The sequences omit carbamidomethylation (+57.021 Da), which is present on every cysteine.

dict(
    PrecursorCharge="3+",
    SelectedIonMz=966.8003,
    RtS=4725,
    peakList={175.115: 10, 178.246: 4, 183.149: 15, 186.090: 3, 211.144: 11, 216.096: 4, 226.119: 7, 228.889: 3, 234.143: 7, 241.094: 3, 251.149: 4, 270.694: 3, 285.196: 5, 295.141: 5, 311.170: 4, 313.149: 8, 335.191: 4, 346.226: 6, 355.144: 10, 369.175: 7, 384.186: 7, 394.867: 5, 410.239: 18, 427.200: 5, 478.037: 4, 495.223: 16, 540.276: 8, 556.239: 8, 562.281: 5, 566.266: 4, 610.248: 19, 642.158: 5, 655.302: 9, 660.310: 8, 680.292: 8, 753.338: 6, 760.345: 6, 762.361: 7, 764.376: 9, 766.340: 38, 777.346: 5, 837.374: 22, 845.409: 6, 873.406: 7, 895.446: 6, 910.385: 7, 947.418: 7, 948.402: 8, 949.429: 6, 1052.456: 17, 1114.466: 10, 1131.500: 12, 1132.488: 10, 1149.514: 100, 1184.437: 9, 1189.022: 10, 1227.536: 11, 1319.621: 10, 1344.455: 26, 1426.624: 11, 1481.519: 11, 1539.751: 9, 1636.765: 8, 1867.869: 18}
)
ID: LPPSKPPCPPMTEFGIPSQAGVDCTSK
ID confidence: good
Theoretical neutral mass: 2897.3762 Da | Intensity explained: 58% | Backbone bonds with an ion: 11 of 26 | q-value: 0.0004 | Source protein: Uncharacterized protein (g.13461, A0A1B6FSX0) | Order taken from the database: L1-P2, P3-F14, S18-Q19, G21-V22, S26-K27
Assignments:
* 183.149 = a2
* 211.144 = b2
* 216.096 = int(SQ)
* 234.143 = y2
* 295.141 = int(PSQ-H2O)
* 313.149 = int(PSQ)
* 335.191 = y3
* 355.144 = int(PPC)
* 384.186 = int(PSQA)
* 410.239 = int(PPSK)
* 427.200 = int(PPMT)
* 495.223 = y4
* 540.276 = int(PSQAGV)
* 556.239 = int(PPMTE)
* 610.248 = y5
* 660.310 = y13++
* 766.340 = y7
* 837.374 = y8
* 947.418 = y9-H2O
* 948.402 = y9-NH3
* 1052.456 = y10
* 1131.500 = y11-H2O
* 1132.488 = y11-NH3
* 1149.514 = y11
* 1319.621 = y13
* 1636.765 = b15

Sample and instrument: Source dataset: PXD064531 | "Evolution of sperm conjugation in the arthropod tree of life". Recorded for this sample: organism: Cuerna striata; material: spermatostyles (pooled from several males); extract: SDS-PAGE gel slice, in-gel tryptic digest; fraction: gel slice 4. Cleaved with trypsin. For these measurements the instrument was Orbitrap Fusion Lumos.